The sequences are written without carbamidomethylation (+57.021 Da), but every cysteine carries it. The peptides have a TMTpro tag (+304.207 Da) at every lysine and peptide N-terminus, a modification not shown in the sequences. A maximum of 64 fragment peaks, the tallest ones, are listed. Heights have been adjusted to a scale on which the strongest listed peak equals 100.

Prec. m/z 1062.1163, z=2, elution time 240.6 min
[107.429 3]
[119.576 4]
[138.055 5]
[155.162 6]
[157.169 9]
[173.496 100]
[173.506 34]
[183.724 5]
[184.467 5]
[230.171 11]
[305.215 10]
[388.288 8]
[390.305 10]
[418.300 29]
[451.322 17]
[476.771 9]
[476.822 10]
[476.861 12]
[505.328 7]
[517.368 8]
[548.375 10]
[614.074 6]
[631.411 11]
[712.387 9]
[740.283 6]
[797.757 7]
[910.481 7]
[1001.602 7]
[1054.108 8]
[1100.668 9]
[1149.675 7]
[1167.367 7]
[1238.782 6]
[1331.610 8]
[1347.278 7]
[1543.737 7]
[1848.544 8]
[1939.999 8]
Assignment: IVNLQEVLSENEK
Probability: 0.99
Mods: only the fixed ones; Molecular formula: C81[13C]14H161N19[15N]4O30; Mass error: +2.3 ppm; Intensity explained: 24%; Bonds covered: 7 of 12; From protein: Structural maintenance of chromosomes protein 2 (Smc2, Q8CG48); Protein positions: 260-272; Organism: Mus musculus; Stretches of unproven order: L4-E6, S9-E12
Ion assignments: [(418.300, "b(1)"), (451.322, "y(1)"), (631.411, "b(3)"), (390.305, "a(1)"), (305.215, "whole tag"), (1100.668, "b(7)"), (517.368, "b(2)"), (1001.602, "b(6)"), (910.481, "y(5)")]

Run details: Species sampled: Mus musculus. The peptides result from digestion with trypsin. Note that the data were acquired on Orbitrap Fusion with HCD fragmentation.